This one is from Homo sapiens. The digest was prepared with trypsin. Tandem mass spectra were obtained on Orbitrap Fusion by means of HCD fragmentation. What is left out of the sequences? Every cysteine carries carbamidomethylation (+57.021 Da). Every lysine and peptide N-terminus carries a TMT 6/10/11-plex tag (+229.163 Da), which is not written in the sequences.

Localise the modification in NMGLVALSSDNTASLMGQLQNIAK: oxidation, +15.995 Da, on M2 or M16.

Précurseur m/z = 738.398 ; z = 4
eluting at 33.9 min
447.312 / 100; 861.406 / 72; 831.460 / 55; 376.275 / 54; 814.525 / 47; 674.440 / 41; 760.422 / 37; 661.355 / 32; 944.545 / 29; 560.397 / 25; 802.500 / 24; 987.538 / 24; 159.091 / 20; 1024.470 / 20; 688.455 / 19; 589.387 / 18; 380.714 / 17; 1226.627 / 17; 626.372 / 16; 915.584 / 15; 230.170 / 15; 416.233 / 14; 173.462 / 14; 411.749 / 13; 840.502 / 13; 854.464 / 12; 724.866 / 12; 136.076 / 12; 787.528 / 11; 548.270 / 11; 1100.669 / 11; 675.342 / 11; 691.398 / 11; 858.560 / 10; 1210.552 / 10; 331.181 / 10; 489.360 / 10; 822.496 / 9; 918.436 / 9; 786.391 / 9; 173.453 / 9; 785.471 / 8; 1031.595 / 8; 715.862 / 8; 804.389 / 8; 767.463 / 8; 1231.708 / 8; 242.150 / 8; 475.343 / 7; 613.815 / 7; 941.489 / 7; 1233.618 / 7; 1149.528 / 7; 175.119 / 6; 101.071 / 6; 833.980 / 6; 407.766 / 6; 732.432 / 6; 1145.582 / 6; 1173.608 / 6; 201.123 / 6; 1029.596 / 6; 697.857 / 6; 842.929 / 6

There is a fit between b(4) at 661.355, b(5) at 760.422 and b(6) at 831.460 and M2, and none between b(4) at 661.355, b(5) at 760.422 and b(6) at 831.460 and M16. The modification resides on M2; written in full, NM[+15.9949]GLVALSSDNTASLMGQLQNIAK.

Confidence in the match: 0.99
Identified fragments: 376.275 = y(1), 447.312 = y(2), 560.397 = y(3), 674.440 = y(4), 802.500 = y(5), 915.584 = y(6), 1100.669 = y(8), 1231.708 = y(9), 548.270 = b(3), 661.355 = b(4), 760.422 = b(5), 831.460 = b(6), 944.545 = b(7), 785.471 = y(5)-NH3, 767.463 = b(6)-CH4SO, 732.432 = a(5), 201.123 = LS internal, 242.150 = QL internal, 101.071 = imm Q, 230.170 = tag ion